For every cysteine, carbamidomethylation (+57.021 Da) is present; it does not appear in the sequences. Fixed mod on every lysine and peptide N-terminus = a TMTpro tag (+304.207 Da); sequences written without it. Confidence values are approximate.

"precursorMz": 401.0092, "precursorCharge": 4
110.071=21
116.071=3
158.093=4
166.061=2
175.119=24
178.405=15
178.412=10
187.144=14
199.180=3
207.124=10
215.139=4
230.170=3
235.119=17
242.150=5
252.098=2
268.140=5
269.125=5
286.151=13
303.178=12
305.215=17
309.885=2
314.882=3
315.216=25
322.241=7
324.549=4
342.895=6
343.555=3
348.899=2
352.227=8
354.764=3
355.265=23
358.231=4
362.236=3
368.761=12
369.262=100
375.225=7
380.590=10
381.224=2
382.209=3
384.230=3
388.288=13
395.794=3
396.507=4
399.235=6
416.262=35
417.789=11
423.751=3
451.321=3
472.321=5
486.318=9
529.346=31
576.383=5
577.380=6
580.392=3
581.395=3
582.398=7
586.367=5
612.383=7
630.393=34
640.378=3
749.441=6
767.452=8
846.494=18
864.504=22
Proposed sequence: KPHTLLQR - firm, 99%
Modified residues: only the fixed ones | Monoisotopic mass: 1600.0070 Da | Precursor mass error: +0.4 ppm | Explained intensity: 68% | Cleavages seen: 7 of 7 | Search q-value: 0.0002
Peak annotations: imm(H) (110.07), y1-NH3+ (158.09), y1+ (175.12), internal TL-CO (187.14), internal PH-CO (207.12), internal TL (215.14), internal PH (235.12), internal LQ (242.15), y2-NH3+ (286.15), y2+ (303.18), whole tag (305.22), b3+++ (324.55), b4+++ (358.23), b1++ (369.26), y6-H2O++ (375.23), y6++ (384.23), parent-H2O++++ (396.51), y3-NH3+ (399.24), y3+ (416.26), b2++ (417.79), y7-H2O++ (423.75), b3++ (486.32), y4+ (529.35), y5-H2O+ (612.38), y5+ (630.39), y6-H2O+ (749.44), y6+ (767.45), y7-H2O+ (846.49), y7+ (864.50)

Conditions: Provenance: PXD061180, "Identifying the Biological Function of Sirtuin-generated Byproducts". This sample is of Homo sapiens origin. Sample conditions: strain: HCT116; material: cell lysate; extract: soluble fraction after 48-58 °C heat gradient; multiplexed treatments: water control, O-acetyl-ADP-ribose, ADP-ribose, nicotinamide, NAD, AMP (1 mM each). Proteins were digested with trypsin. Spectra were acquired by HCD fragmentation; the instrument was Orbitrap Fusion Lumos.